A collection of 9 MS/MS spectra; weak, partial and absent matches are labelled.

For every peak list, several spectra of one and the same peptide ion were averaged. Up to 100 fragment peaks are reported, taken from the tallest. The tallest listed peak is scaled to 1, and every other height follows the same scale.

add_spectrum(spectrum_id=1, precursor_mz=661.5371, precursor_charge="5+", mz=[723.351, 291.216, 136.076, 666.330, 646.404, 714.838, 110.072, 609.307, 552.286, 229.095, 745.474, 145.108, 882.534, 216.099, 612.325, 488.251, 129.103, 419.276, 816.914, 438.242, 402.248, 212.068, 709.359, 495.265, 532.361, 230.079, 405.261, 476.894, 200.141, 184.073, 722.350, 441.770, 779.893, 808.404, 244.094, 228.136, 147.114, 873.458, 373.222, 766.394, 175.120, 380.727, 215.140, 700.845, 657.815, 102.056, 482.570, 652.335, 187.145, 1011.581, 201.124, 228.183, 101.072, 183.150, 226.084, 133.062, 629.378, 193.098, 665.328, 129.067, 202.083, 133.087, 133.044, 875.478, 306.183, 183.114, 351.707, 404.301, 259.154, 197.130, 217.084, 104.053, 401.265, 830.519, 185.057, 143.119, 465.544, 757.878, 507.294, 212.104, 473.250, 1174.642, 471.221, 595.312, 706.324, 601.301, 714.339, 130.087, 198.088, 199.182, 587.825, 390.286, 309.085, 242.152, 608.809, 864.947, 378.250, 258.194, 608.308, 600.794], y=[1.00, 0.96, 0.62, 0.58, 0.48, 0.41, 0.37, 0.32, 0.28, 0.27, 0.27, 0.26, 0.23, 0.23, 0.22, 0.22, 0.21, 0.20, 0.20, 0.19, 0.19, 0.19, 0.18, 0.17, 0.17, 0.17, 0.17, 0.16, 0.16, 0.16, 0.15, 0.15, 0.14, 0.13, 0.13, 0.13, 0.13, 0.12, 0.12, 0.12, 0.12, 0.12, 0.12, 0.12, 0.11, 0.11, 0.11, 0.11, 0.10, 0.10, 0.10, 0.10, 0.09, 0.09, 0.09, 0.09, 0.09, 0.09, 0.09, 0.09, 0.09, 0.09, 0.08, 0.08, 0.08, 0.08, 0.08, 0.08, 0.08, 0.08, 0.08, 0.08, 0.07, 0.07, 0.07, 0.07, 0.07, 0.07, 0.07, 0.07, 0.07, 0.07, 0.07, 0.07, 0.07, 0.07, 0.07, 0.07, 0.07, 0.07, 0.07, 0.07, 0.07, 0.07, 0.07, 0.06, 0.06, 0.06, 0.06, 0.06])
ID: [iTRAQ4plex]-IDDK[iTRAQ4plex]DNNNNNIITNNEYEHVNLQK[iTRAQ4plex] (confident)
Peak assignments:
  291.22 y1 +K[iTRAQ4plex]
  419.28 y2 +Q
  532.36 y3 +L
  646.40 y4 +N
  745.47 y5 +V
  882.53 y6 +H
  441.77 y6^2+
  1011.58 y7 +E
  1174.64 y8 +Y
  587.83 y8^2+
  473.25 y10^3+ +NE
  766.39 y11^2+ +N
  816.91 y12^2+ +T
  873.46 y13^2+ +I
  258.19 b1 +[iTRAQ4plex]-I
  373.22 b2 +D
  488.25 b3 +D
  380.73 b4^2+ +K[iTRAQ4plex]
  875.48 b5 +D
  438.24 b5^2+
  495.27 b6^2+ +N
  552.29 b7^2+ +N
  609.31 b8^2+ +N
  666.33 b9^2+ +N
  723.35 b10^2+ +N
  779.89 b11^2+ +I
  401.27 y2-H2O
  402.25 y2-NH3
  629.38 y4-NH3
  757.88 y11-NH3^2+
  808.40 y12-NH3^2+
  864.95 y13-NH3^2+
  600.79 b8-NH3^2+
  657.82 b9-NH3^2+
  714.34 b10-H2O^2+
  714.84 b10-NH3^2+
  187.15 int. IT-CO
  197.13 int. IT-H2O
  198.09 int. TN-H2O
  200.14 int. NI-CO
  202.08 int. DN-CO
  215.14 int. IT
  216.10 int. TN
  226.08 int. NE-H2O
  228.14 int. NI
  229.10 int. NN
  230.08 int. DN
  242.15 int. LQ
  244.09 int. NE
  101.07 immonium Q
  102.06 immonium E
  110.07 immonium H
  136.08 immonium Y
  145.11 intact tag
  601.30 b8-NH3^2+ iso1

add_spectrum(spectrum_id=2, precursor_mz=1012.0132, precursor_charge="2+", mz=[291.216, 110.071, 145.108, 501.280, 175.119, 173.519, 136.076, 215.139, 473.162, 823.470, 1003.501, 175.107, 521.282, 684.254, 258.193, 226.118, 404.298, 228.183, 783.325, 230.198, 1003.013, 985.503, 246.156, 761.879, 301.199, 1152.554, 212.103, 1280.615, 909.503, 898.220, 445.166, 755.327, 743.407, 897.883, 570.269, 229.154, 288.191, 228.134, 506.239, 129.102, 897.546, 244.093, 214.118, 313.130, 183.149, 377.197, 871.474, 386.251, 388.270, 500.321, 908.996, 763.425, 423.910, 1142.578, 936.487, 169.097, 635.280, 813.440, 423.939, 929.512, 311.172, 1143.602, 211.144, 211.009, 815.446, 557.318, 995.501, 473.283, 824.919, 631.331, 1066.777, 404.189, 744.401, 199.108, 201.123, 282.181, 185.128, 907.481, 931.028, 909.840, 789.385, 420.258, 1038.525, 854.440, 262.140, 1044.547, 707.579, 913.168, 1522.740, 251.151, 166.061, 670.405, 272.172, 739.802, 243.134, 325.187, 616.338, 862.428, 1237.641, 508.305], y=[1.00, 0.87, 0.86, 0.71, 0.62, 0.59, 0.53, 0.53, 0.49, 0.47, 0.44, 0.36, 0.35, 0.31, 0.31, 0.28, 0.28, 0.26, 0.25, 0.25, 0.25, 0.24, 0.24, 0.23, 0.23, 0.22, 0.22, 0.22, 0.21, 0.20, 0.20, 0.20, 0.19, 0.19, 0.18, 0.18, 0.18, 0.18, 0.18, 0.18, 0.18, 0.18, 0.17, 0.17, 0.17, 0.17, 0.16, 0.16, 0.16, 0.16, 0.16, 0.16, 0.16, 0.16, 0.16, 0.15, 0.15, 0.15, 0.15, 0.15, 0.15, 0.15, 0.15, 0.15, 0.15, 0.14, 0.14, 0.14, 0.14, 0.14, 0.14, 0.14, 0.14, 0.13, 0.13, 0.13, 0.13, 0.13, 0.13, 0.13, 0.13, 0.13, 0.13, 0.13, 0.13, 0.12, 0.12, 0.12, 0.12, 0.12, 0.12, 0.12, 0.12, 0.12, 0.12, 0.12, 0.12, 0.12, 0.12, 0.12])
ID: [iTRAQ4plex]-LQDEIQNMK[iTRAQ4plex]EEMAR (confident)
Peak assignments:
  175.12 y1 +R
  246.16 y2 +A
  377.20 y3 +M
  506.24 y4 +E
  635.28 y5 +E
  907.48 y6 +K[iTRAQ4plex]
  1038.53 y7 +M
  1152.55 y8 +N
  1280.62 y9 +Q
  1522.74 y11 +EI
  761.88 y11^2+
  258.19 b1 +[iTRAQ4plex]-L
  386.25 b2 +Q
  501.28 b3 +D
  743.41 b5 +EI
  871.47 b6 +Q
  985.50 b7 +N
  854.44 b6-NH3
  230.20 a1
  473.28 a3
  1003.01 prec-H2O^2+
  1003.50 prec-NH3^2+
  145.11 intact tag
  744.40 b5 iso1

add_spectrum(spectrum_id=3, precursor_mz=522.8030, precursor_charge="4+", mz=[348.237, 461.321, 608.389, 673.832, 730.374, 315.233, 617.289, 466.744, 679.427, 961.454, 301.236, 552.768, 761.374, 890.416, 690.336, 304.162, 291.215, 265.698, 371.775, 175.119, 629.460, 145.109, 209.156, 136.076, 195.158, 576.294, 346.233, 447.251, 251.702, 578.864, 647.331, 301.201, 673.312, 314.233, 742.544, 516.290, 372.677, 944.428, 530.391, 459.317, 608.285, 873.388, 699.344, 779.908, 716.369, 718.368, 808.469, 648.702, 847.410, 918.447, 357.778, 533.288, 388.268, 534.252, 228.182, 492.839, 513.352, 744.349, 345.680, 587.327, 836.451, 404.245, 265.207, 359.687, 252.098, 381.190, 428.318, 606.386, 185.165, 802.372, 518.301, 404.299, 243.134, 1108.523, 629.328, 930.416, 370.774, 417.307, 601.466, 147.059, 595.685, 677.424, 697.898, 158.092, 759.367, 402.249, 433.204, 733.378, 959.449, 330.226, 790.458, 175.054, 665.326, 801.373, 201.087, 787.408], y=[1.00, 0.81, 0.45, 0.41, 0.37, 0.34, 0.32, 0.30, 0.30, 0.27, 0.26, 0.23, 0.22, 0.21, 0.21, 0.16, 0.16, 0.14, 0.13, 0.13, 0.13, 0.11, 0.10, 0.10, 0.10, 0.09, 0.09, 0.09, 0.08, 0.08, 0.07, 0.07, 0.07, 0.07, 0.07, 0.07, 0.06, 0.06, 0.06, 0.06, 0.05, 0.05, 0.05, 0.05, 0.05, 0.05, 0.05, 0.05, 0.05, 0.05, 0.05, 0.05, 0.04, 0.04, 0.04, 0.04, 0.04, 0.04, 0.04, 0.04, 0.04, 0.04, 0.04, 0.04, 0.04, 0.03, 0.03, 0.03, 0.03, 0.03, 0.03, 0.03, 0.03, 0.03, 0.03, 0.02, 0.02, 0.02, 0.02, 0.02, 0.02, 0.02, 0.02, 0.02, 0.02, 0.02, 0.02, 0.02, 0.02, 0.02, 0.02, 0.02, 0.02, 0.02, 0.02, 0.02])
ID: [iTRAQ4plex]-K[iTRAQ4plex]LVIIEGDLERTEER (confident)
Peak assignments:
  175.12 y1 +R
  304.16 y2 +E
  433.20 y3 +E
  534.25 y4 +T
  345.68 y5^2+ +R
  466.74 y7^2+ +LE
  552.77 y9^2+ +GD
  617.29 y10^2+ +E
  673.83 y11^2+ +I
  730.37 y12^2+ +I
  779.91 y13^2+ +V
  836.45 y14^2+ +L
  417.31 b1 +[iTRAQ4plex]-K[iTRAQ4plex]
  209.16 b1^2+
  530.39 b2 +L
  265.70 b2^2+
  629.46 b3 +V
  315.23 b3^2+
  742.54 b4 +I
  371.78 b4^2+
  428.32 b5^2+ +I
  492.84 b6^2+ +E
  578.86 b8^2+ +GD
  595.69 b13^3+
  158.09 y1-NH3
  802.37 y6-NH3
  608.29 y10-H2O^2+
  601.47 a3
  518.30 prec-H2O^4+
  145.11 intact tag

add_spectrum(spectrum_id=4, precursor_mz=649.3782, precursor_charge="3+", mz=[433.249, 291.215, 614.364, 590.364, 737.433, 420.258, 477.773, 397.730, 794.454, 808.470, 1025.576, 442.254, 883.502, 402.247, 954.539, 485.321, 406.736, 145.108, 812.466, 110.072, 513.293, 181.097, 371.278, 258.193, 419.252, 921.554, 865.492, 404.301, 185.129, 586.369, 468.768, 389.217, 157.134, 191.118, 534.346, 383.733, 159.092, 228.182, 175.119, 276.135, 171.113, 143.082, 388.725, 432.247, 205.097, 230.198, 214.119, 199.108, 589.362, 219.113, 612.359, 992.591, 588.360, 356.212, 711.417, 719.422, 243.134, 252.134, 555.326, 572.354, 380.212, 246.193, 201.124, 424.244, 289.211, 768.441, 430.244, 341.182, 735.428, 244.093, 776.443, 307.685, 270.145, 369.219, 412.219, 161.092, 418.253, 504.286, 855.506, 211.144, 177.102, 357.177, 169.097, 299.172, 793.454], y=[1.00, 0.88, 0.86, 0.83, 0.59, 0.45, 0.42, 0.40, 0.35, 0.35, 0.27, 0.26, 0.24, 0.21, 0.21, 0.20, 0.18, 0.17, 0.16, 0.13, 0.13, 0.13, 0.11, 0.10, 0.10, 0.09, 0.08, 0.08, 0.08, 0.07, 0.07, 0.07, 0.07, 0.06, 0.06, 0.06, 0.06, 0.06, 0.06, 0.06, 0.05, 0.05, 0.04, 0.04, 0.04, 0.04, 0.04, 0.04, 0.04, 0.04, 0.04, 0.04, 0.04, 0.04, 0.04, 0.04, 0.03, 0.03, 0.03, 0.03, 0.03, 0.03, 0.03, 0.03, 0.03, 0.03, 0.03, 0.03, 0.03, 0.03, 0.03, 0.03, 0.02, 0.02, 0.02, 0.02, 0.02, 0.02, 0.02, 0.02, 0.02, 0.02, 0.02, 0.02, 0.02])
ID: [iTRAQ4plex]-IINEPTAAALAFGLEK[iTRAQ4plex] (confident)
Peak assignments:
  291.22 y1 +K[iTRAQ4plex]
  420.26 y2 +E
  590.36 y4 +GL
  737.43 y5 +F
  369.22 y5^2+
  808.47 y6 +A
  921.55 y7 +L
  992.59 y8 +A
  258.19 b1 +[iTRAQ4plex]-I
  371.28 b2 +I
  485.32 b3 +N
  614.36 b4 +E
  711.42 b5 +P
  812.47 b6 +T
  883.50 b7 +A
  954.54 b8 +A
  1025.58 b9 +A
  402.25 y2-H2O
  572.35 y4-H2O
  719.42 y5-H2O
  794.45 b6-H2O
  865.49 b7-H2O
  230.20 a1
  586.37 a4
  855.51 a7
  143.08 int. AA
  157.13 int. AL-CO
  171.11 int. GL
  177.10 int. FG-CO
  181.10 int. PT-H2O
  185.13 int. AL
  191.12 int. AF-CO
  199.11 int. PT
  205.10 int. FG
  214.12 int. AAA
  219.11 int. AF
  243.13 int. LE
  244.09 int. NE
  252.13 int. PTA-H2O
  270.15 int. PTA
  276.14 int. AFG
  341.18 int. PTAA
  357.18 int. INE
  389.22 int. LAFG
  412.22 int. PTAAA
  145.11 intact tag

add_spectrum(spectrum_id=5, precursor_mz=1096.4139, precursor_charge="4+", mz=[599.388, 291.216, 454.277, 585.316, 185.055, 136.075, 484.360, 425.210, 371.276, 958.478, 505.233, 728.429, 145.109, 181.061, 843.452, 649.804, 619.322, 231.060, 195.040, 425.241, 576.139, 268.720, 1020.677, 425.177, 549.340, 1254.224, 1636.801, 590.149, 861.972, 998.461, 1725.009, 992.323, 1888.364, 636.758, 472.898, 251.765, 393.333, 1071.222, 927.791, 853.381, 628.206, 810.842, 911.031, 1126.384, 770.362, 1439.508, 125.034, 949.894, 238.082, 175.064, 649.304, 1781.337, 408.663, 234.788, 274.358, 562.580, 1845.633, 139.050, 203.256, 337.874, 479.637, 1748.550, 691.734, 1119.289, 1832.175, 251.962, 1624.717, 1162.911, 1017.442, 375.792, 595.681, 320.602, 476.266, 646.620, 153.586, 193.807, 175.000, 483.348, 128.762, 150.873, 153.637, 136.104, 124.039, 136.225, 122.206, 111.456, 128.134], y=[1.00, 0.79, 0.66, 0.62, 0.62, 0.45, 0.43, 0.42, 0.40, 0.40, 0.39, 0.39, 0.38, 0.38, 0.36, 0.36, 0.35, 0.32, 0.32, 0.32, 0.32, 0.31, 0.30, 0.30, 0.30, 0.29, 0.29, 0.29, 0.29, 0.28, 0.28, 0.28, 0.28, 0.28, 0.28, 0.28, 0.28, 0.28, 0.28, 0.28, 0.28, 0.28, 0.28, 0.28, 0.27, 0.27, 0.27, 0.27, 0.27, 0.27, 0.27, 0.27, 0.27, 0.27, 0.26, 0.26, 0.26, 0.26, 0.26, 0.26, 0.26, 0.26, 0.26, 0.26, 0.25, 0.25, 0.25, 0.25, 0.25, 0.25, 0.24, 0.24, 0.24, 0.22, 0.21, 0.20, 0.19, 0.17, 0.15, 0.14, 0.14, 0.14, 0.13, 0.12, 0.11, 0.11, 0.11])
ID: [iTRAQ4plex]-IILDEDDDDDDDDDDDYDDEDDEINRDS[Phospho]EEMYK[iTRAQ4plex] (fairly confident)
Peak assignments:
  291.22 y1 +K[iTRAQ4plex]
  454.28 y2 +Y
  585.32 y3 +M
  371.28 b2 +[iTRAQ4plex]-II
  484.36 b3 +L
  599.39 b4 +D
  728.43 b5 +E
  843.45 b6 +D
  958.48 b7 +D
  649.30 y9-H3PO4^2+
  770.36 y11-H3PO4^2+
  810.84 y11-NH3^2+
  136.08 immonium Y
  145.11 intact tag
  649.80 y9-H3PO4^2+ iso1

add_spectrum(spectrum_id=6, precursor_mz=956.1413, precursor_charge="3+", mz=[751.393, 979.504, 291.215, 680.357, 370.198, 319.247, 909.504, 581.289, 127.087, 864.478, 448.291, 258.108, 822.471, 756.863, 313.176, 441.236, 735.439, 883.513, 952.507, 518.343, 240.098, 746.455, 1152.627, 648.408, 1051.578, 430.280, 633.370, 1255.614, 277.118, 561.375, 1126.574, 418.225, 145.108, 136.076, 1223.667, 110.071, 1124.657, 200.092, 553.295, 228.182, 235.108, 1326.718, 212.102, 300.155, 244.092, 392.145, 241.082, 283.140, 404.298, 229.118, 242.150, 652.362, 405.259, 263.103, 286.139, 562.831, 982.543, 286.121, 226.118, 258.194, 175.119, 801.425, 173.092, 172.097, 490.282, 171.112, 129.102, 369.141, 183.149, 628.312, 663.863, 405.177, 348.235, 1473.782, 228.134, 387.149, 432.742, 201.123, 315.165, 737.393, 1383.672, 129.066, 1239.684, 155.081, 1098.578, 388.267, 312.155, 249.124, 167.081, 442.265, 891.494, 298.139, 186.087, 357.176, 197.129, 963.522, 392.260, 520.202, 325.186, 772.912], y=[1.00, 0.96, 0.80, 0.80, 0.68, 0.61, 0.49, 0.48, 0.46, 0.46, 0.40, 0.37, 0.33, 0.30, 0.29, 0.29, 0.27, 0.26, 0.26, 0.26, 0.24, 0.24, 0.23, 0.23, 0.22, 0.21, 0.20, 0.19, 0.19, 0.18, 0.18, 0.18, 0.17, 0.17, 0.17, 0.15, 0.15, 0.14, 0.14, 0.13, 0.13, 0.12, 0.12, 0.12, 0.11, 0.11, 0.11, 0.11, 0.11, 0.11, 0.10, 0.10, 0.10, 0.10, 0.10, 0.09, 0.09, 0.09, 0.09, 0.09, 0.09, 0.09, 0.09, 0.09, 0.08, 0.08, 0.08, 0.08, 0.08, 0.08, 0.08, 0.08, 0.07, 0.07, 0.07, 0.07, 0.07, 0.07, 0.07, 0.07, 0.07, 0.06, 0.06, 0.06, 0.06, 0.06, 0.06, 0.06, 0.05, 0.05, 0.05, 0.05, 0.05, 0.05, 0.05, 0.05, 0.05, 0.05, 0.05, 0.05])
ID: [iTRAQ4plex]-LC[Carbamidomethyl]YVALDFEQEMATVASSSSLEK[iTRAQ4plex] (confident)
Peak assignments:
  291.22 y1 +K[iTRAQ4plex]
  441.24 y7^2+
  952.51 y8 +A
  1051.58 y9 +V
  1152.63 y10 +T
  1223.67 y11 +A
  258.19 b1 +[iTRAQ4plex]-L
  418.23 b2 +C[Carbamidomethyl]
  581.29 b3 +Y
  680.36 b4 +V
  751.39 b5 +A
  864.48 b6 +L
  979.50 b7 +D
  1126.57 b8 +F
  1255.61 b9 +E
  1383.67 b10 +Q
  553.30 a3
  652.36 a4
  1098.58 a8
  300.16 int. ALD
  369.14 int. EQE-H2O
  387.15 int. EQE
  392.15 int. DFE
  405.18 int. FEQ
  520.20 int. DFEQ
  136.08 immonium Y
  145.11 intact tag

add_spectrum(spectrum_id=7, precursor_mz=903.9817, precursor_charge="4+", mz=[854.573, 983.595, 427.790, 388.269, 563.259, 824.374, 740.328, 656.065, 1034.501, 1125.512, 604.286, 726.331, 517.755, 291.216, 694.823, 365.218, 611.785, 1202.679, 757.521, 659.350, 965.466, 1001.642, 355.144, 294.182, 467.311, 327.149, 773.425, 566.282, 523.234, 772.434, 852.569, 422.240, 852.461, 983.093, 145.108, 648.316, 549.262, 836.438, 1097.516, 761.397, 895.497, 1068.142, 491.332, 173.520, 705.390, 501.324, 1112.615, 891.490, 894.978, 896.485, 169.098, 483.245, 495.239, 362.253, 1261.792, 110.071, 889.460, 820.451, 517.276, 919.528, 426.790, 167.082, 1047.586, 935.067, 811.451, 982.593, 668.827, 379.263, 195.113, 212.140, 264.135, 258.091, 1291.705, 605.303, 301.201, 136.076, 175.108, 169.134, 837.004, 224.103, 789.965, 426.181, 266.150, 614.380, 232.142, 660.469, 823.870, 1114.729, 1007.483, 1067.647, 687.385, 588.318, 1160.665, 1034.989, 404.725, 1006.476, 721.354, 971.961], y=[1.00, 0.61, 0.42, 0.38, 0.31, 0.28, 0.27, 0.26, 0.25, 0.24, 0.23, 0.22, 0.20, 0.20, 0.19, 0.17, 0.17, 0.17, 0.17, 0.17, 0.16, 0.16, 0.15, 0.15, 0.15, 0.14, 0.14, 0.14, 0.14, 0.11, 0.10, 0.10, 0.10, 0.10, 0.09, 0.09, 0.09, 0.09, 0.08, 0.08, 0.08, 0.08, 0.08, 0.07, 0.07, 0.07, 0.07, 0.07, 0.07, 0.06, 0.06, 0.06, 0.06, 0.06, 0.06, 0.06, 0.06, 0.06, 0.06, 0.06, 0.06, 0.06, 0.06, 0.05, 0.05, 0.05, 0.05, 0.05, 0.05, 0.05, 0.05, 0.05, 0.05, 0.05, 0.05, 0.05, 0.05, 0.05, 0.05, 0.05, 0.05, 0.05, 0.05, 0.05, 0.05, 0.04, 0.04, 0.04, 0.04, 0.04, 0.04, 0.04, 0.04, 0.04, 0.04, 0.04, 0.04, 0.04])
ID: [iTRAQ4plex]-K[iTRAQ4plex]C[Carbamidomethyl]C[Carbamidomethyl]VEC[Carbamidomethyl]PPC[Carbamidomethyl]PAPPVAGPSVFLFPPK[iTRAQ4plex]PK[iTRAQ4plex] (confident)
Peak assignments:
  291.22 y1 +K[iTRAQ4plex]
  388.27 y2 +P
  660.47 y3 +K[iTRAQ4plex]
  757.52 y4 +P
  379.26 y4^2+
  854.57 y5 +P
  427.79 y5^2+
  1001.64 y6 +F
  501.32 y6^2+
  1114.73 y7 +L
  1261.79 y8 +F
  837.00 y13^2+
  935.07 y15^2+ +PV
  983.60 y16^2+ +P
  656.07 y16^3+
  1067.65 y18^2+ +PA
  836.44 b4
  483.25 b5^2+ +E
  1125.51 b6 +C[Carbamidomethyl]
  563.26 b6^2+
  611.79 b7^2+ +P
  740.33 b9^2+ +PC[Carbamidomethyl]
  824.37 b11^2+ +PA
  1006.48 b15^2+
  1034.99 b16^2+ +G
  1097.52 a6
  169.10 int. PA
  195.11 int. PP
  258.09 int. C[Carbamidomethyl]P
  266.15 int. PAP
  294.18 int. PPV
  355.14 int. C[Carbamidomethyl]PP
  365.22 int. APPV
  422.24 int. PPVAG
  426.18 int. PC[Carbamidomethyl]PA
  467.31 int. PPK[iTRAQ4plex]
  523.23 int. PPC[Carbamidomethyl]PA
  614.38 int. FPPK[iTRAQ4plex]
  145.11 intact tag
  1068.14 y18^2+ iso1

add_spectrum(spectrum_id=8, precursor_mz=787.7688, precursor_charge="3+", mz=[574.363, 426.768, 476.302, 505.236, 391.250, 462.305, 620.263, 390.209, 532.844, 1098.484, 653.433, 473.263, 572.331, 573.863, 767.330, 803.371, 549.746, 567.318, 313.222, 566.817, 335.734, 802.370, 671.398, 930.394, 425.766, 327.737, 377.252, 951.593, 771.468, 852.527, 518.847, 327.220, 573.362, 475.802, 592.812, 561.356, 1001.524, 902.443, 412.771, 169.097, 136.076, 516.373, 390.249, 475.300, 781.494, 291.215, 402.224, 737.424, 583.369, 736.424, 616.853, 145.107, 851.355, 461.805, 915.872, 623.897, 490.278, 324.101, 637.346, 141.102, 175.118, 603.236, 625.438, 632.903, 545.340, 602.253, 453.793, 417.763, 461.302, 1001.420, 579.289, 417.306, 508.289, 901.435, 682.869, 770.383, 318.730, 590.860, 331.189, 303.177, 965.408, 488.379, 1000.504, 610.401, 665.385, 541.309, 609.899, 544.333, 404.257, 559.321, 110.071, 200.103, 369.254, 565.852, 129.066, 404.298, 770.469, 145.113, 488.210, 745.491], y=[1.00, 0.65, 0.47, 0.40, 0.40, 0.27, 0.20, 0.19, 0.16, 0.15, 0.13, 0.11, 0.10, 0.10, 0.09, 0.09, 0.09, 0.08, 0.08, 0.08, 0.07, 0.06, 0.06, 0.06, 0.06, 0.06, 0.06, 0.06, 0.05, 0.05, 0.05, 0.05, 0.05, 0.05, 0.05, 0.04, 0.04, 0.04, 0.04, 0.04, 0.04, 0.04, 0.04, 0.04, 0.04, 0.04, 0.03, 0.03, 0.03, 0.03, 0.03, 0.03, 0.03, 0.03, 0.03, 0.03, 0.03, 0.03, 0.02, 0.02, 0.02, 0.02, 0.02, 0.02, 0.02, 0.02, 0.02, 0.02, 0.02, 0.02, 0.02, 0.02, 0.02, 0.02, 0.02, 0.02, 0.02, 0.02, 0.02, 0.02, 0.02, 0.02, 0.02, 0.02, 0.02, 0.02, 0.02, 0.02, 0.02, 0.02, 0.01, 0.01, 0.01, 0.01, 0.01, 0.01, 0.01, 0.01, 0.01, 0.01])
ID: [iTRAQ4plex]-K[iTRAQ4plex]VHQAVITVPAYFNDSQR (confident)
Peak assignments:
  175.12 y1 +R
  303.18 y2 +Q
  390.21 y3 +S
  505.24 y4 +D
  417.31 b1 +[iTRAQ4plex]-K[iTRAQ4plex]
  516.37 b2 +V
  653.43 b3 +H
  327.22 b3^2+
  781.49 b4 +Q
  391.25 b4^2+
  852.53 b5 +A
  426.77 b5^2+
  951.59 b6 +V
  476.30 b6^2+
  532.84 b7^2+ +I
  583.37 b8^2+ +T
  632.90 b9^2+ +V
  488.21 y4-NH3
  602.25 y5-NH3
  417.76 b5-H2O^2+
  574.36 b8-H2O^2+
  623.90 b9-H2O^2+
  488.38 a2
  625.44 a3
  141.10 int. PA-CO
  169.10 int. PA
  200.10 int. QA
  110.07 immonium H
  136.08 immonium Y
  145.11 intact tag

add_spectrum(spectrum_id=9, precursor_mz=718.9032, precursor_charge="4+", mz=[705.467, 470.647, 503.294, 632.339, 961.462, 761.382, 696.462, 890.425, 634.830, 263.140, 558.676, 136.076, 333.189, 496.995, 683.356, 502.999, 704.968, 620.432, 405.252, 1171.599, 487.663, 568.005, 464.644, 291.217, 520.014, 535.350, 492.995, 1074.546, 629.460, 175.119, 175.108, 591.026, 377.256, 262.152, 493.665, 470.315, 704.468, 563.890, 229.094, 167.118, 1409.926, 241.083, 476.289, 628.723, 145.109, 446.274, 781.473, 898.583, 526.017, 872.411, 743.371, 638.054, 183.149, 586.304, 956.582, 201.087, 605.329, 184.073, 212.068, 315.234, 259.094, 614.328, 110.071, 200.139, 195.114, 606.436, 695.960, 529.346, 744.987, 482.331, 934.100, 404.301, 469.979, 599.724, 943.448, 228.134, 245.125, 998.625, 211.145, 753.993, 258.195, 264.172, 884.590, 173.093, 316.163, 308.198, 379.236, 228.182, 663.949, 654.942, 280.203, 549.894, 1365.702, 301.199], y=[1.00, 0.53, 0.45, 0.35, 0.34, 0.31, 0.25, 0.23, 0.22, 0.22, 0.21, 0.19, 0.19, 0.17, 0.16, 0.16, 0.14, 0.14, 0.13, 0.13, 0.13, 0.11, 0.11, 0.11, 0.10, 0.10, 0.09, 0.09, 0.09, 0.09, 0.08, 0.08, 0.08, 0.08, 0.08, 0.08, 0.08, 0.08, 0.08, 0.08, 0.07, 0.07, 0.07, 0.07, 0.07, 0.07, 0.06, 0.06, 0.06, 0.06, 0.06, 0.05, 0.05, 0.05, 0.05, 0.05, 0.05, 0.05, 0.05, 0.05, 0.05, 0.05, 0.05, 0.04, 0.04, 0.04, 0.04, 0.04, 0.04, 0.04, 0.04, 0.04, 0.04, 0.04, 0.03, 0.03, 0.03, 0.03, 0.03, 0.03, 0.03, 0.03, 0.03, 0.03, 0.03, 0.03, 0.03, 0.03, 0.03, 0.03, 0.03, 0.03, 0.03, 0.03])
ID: [iTRAQ4plex]-LVK[iTRAQ4plex]PQK[iTRAQ4plex]LST[Phospho]PPPLAEEEGLASR (leaning); else [iTRAQ4plex]-LVK[iTRAQ4plex]PQK[iTRAQ4plex]LS[Phospho]TPPPLAEEEGLASR (doubtful)
Peak assignments for the first candidate:
  175.12 y1 +R
  262.15 y2 +S
  333.19 y3 +A
  446.27 y4 +L
  503.29 y5 +G
  632.34 y6 +E
  761.38 y7 +E
  890.43 y8 +E
  961.46 y9 +A
  1074.55 y10 +L
  1171.60 y11 +P
  586.30 y11^2+
  634.83 y12^2+ +P
  1365.70 y13 +P
  683.36 y13^2+
  258.20 b1 +[iTRAQ4plex]-L
  629.46 b3 +VK[iTRAQ4plex]
  315.23 b3^2+
  563.89 b6^2+ +PQK[iTRAQ4plex]
  620.43 b7^2+ +L
  663.95 b8^2+ +S
  568.01 b11^3+ +T[Phospho]PP
  956.58 b13^2+ +PL
  638.05 b13^3+
  245.13 y2-NH3
  316.16 y3-NH3
  614.33 y6-H2O
  743.37 y7-H2O
  872.41 y8-H2O
  943.45 y9-H2O
  654.94 b8-H2O^2+
  1409.93 b9-H3PO4
  705.47 b9-H3PO4^2+
  753.99 b10-H3PO4^2+
  167.12 int. PP-CO
  173.09 int. AE-CO
  183.15 int. PL-CO
  195.11 int. PP
  201.09 int. AE
  211.15 int. PL
  241.08 int. EE-H2O
  259.09 int. EE
  308.20 int. PPL
  379.24 int. PPLA
  405.25 int. PPPL
  476.29 int. PPPLA
  605.33 int. PPPLAE
  145.11 intact tag

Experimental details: The sample material stems from Plasmodium falciparum. The data were collected using HCD fragmentation.